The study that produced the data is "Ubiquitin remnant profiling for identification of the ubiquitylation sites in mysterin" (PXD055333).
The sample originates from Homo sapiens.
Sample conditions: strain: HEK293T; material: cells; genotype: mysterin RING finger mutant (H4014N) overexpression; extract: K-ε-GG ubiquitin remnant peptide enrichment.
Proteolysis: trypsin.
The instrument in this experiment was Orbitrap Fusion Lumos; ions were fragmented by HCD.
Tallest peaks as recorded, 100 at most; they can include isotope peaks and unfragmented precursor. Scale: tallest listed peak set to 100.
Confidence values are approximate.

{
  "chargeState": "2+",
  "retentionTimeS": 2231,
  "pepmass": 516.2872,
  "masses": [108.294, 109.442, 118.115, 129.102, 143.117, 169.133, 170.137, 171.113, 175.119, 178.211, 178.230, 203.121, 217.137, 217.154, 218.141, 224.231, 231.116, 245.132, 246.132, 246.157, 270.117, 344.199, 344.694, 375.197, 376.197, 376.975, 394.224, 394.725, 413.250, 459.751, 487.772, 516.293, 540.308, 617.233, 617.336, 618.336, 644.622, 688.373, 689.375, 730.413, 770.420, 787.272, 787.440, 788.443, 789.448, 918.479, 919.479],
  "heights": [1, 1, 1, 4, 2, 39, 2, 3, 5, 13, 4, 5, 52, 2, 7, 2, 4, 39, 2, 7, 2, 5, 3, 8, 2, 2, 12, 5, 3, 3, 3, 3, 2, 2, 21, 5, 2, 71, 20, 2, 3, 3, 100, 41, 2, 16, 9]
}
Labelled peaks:
- internal VA-28, 143.117
- internal VA, 171.113
- y(1), 175.119
- internal MV-28, 203.121
- a(2), 217.137
- a(2) 13C, 218.141
- internal MV, 231.116
- b(2), 245.132
- y(2), 246.157
- b(3), 344.199
- y(5)^2, 344.694
- y(3), 375.197
- y(3) 13C, 376.197
- y(6)^2, 394.224
- y(6)^2 13C, 394.725
- internal VAK[+114.0429], 413.250
- y(4), 617.336
- y(4) 13C, 618.336
- y(5), 688.373
- y(5) 13C, 689.375
- y(6)-17, 770.420
- y(6), 787.440
- y(6) 13C, 788.443
- y(6) 13C2, 789.448
- y(7), 918.479
- y(7) 13C, 919.479
Ranking:
1. LMVAK[+114.0429]EAR - 99%
Modified residues: a diglycine remnant of ubiquitin on K5 | Molecular formula: C43H78N14O13S | Share of listed intensity explained: 83% | Cleavages seen: 7 of 7 | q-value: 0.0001 | Taxon: Homo sapiens | Measured neutral mass: 1030.560 Da | Residues the ladder does not order: none